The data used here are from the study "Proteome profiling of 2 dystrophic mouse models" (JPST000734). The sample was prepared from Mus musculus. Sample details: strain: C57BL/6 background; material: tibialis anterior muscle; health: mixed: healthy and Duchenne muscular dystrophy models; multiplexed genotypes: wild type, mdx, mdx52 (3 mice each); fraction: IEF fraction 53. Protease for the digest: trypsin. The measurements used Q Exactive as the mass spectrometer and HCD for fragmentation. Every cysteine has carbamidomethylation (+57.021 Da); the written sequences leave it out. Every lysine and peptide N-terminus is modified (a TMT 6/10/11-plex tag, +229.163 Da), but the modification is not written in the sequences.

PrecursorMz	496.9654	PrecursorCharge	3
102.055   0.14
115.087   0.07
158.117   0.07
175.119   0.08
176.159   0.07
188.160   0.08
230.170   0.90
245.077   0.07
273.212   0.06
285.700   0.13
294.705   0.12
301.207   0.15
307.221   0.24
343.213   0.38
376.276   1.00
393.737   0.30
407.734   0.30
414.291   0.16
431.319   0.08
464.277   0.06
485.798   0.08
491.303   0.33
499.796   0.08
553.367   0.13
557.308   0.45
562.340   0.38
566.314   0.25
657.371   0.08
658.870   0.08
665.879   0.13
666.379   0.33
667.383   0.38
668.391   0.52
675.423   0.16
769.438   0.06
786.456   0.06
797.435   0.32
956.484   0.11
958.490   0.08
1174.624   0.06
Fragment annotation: 102.055 = Imm-E | 230.170 = cleaved tag | 245.077 = DE internal | 273.212 = a1 | 285.700 = b3^2 | 301.207 = b1 | 343.213 = b4^2 | 376.276 = y1 | 407.734 = b5^2 | 414.291 = b2 | 464.277 = b6^2 | 491.303 = y2 | 499.796 = b7^2 | 553.367 = b3-NH3 | 557.308 = b8^2 | 562.340 = y3 | 668.391 = b4-NH3 | 675.423 = y4 | 786.456 = y5-H2O | 797.435 = b5-NH3
Likeliest peptide: ALRDELADK - very strong
Modifications: only the fixed ones; Molecular formula: C59[13C]8H115N15[15N]2O20; Calculated monoisotopic mass: 1487.8713 Da; Precursor mass error: +2.0 ppm; Share of listed intensity explained: 68%; Backbone bonds with an ion: 8 of 8; Source protein: Transport and Golgi organization protein 6 homolog (Tango6, Q8C3S2); Protein positions: 75-83; Species: Mus musculus; Neutral mass: 1487.874 Da; Order not shown by the fragments: none